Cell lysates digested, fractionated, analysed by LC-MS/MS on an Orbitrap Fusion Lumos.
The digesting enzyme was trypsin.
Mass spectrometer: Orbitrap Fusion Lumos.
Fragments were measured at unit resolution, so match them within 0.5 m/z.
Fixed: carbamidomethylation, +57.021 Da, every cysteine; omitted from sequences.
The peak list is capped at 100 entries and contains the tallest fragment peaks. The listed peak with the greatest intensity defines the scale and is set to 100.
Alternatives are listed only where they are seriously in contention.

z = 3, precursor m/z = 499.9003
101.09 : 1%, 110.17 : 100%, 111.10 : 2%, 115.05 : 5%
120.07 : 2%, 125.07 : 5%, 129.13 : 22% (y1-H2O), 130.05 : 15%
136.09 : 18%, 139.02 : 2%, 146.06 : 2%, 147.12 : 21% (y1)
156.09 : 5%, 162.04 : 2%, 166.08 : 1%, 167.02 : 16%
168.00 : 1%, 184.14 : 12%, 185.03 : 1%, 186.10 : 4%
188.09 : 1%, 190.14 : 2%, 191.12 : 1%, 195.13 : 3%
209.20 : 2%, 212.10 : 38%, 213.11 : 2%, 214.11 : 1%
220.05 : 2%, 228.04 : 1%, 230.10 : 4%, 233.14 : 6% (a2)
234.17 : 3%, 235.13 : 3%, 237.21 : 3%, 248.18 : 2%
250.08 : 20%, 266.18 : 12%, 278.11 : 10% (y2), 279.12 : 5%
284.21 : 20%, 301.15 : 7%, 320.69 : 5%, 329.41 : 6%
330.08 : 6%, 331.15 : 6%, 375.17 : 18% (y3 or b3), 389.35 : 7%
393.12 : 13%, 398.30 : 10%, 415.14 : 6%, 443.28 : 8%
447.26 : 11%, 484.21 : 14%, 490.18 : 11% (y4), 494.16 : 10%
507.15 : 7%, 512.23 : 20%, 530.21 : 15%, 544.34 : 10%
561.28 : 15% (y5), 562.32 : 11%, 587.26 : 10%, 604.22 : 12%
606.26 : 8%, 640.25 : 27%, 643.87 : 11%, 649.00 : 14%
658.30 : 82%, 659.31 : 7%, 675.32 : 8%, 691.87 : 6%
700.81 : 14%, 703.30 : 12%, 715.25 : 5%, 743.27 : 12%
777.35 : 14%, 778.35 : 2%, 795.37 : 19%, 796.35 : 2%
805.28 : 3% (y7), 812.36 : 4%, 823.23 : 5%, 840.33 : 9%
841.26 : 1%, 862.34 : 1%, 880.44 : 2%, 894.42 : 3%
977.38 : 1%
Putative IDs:
#1 FINM[+15.9949]NGLMADPMK: 85%
#2 FINMNGLM[+15.9949]ADPMK: 5%
Positional isomers that this scan does not fully resolve.
Mods: oxidation on M4
Molecular formula: C64H104N16O19S3
Precursor error: -2.3 ppm
Cleavages seen: 5 of 12
Order taken from the database: F1-G6, L7-M8, D10-P11